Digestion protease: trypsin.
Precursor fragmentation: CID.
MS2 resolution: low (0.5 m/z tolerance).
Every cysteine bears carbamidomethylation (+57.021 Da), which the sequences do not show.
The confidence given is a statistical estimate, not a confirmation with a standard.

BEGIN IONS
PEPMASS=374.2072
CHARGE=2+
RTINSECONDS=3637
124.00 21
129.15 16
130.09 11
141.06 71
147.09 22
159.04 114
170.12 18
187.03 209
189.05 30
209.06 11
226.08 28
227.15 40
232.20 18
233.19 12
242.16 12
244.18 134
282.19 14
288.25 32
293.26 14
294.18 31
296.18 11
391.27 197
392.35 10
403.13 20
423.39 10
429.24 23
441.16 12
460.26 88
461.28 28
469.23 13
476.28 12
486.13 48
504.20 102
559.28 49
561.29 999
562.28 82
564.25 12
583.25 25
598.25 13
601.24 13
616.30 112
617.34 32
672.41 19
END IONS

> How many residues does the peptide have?
The peptide is 7 residues long.

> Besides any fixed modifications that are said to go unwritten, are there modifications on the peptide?
Negative.

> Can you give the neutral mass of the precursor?
746.400 Da; that is (m/z − 1.00728) times 2.

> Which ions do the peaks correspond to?
y1 (147.09); y2 (244.18); y3 (391.27); y5 (561.29); b2 (187.03); y2-NH3 (227.15); b5-H2O (486.13); b6-H2O (583.25); a2 (159.04); b5 or y4 (504.20); y3+i (392.35); y5+i (562.28)

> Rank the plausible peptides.
GEGLFPK [0.99]

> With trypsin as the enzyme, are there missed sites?
None present.